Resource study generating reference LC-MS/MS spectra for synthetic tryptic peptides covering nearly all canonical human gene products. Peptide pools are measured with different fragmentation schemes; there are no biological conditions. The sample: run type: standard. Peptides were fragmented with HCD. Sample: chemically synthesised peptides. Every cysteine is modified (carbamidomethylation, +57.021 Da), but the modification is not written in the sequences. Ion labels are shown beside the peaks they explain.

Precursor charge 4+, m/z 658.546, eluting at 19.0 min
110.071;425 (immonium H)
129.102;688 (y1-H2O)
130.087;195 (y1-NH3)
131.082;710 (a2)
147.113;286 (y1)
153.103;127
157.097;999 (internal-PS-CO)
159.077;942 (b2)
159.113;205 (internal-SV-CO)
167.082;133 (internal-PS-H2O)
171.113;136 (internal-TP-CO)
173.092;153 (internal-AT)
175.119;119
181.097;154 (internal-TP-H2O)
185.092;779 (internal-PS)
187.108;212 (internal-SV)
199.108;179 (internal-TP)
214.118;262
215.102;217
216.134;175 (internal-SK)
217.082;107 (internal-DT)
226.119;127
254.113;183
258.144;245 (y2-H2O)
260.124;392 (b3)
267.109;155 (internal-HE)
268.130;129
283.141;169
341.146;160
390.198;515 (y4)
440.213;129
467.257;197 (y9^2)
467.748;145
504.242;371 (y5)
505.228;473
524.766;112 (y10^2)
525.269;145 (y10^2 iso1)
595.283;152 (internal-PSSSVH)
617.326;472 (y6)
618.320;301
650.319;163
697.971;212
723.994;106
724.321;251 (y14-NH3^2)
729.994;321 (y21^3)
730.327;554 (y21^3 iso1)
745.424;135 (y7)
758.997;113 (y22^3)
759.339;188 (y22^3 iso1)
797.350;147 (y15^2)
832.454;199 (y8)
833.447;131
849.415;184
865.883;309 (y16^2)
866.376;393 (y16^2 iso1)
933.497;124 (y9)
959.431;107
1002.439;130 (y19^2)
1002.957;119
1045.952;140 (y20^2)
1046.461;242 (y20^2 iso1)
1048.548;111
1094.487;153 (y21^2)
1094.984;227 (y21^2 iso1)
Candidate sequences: {"SATPSPSSSVHEDEGDDTSKINGGEK": 0.99}
PTMs: none; Elemental formula: C105H167N31O48; Theoretical neutral mass: 2630.1580 Da; Intensity explained: 78%; Precursor neutral mass: 2630.155 Da; Residues the ladder does not order: S1-A2, S8-V10, E12-D16, G23-E25